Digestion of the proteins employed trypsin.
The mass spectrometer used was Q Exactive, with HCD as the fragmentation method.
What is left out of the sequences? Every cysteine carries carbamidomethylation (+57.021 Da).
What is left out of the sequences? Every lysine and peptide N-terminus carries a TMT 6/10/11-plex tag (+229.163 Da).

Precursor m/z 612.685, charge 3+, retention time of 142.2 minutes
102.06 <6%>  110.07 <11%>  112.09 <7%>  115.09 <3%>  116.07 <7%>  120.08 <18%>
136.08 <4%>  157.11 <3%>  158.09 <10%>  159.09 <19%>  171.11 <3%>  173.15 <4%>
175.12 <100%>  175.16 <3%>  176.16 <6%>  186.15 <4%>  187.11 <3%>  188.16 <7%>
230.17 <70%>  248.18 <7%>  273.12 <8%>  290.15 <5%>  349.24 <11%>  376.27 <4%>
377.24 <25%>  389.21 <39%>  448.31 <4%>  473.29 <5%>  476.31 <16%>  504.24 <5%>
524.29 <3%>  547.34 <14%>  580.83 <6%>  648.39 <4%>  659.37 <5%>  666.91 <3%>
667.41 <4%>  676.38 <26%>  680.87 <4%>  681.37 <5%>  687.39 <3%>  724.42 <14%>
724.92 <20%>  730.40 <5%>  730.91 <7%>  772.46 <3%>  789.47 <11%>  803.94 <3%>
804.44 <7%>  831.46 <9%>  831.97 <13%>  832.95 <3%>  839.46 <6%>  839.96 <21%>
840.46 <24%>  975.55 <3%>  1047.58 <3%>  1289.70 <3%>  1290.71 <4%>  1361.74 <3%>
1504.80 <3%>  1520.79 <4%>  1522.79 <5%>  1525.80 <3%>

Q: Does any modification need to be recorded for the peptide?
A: No, nothing to report.

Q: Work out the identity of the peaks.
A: E immonium (102.06) | R-NH3 immonium (112.09) | F immonium (120.08) | y(1)-H2O (157.11) | y(1)-NH3 (158.09) | W immonium (159.09) | int(VA) (171.11) | y(1) (175.12) | whole tag (230.17) | y(2)-NH3 (273.12) | y(2) (290.15) | a(1) (349.24) | b(1) (377.24) | y(3) (389.21) | a(2) (448.31) | int(KD) (473.29) | b(2) (476.31) | y(4) (504.24) | y(6)^2 (524.29) | b(3) (547.34) | y(7)^2 (580.83) | a(4) (648.39) | int(WKD) (659.37) | b(7)^2 (666.91) | b(7)^2 isotope (667.41) | b(4) (676.38) | y(9)^2 (680.87) | y(9)^2 isotope (681.37) | int(KDVD) (687.39) | b(8)^2 (724.42) | b(8)^2 isotope (724.92) | y(10)^2 (730.40) | y(10)^2 isotope (730.91) | int(LWKD) (772.46) | b(5) (789.47) | b(6) (975.55) | y(6) (1047.58) | y(8) (1289.70) | y(8) isotope (1290.71)

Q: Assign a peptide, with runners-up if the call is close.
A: FVAELWKDVDR - 99%

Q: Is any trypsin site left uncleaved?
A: n = 1; after K7.

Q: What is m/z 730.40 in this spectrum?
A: At m/z 730.40: y(10)^2, corresponding to the last 10 residues (VAELWKDVDR), charge 2+.

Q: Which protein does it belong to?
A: Myosin-10 (Myh10, Q61879), residues 614 to 624.